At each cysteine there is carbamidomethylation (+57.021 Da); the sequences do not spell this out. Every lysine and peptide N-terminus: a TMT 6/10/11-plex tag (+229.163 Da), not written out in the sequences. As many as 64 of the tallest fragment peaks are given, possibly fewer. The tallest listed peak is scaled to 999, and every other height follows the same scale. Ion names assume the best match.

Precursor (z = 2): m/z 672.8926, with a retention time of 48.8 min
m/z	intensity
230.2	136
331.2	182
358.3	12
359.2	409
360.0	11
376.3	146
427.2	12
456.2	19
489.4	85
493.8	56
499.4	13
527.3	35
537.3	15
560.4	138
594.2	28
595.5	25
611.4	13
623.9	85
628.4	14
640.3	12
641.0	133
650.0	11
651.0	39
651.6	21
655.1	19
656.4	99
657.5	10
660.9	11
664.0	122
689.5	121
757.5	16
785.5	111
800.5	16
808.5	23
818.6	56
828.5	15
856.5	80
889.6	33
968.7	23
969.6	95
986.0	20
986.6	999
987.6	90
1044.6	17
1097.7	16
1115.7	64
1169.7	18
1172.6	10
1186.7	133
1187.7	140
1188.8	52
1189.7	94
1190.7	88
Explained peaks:
ion	m/z
y1 +K	376.3
y2 +L	489.4
y3 +A	560.4
y4 +E	689.5
y5 +E	818.6
y6 +A	889.6
y7 +P	986.6
y7++	493.8
b1 +E	359.2
b3 +PA	527.3
b4 +E	656.4
b5 +E	785.5
b6 +A	856.5
b7 +L	969.6
y7-H2O	968.7
a1	331.2
prec-H2O++	664.0
b4 isotope	657.5
y7 isotope	987.6
Interpretation: EPAEEALK
Match probability: 99%
Competing matches: n/a
Molecular formula: C54[13C]8H103N11[15N]2O19
Calculated monoisotopic mass: 1343.7702 Da
Precursor mass error: +0.3 ppm
Share of listed intensity explained: 68%
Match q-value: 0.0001
From protein: Trinucleotide repeat-containing gene 6C protein (TNRC6C, Q9HCJ0)
Position in protein: 1162-1169
Precursor neutral mass: 1343.771 Da

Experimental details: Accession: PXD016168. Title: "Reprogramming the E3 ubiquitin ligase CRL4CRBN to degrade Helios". Species of origin: Homo sapiens. The sample: run type: fraction series; strain: Jurkat; material: cells; health: T-cell acute lymphoblastic leukemia cell line; time: 4 hours; tmt channels: vehicle (DMSO) x3, ALV1 1 µM, ALV2 1 µM; fraction: 14. The protease used was trypsin. Which instrument and fragmentation? Orbitrap Fusion Lumos and CID. Fragment m/z values are accurate only to about 0.5.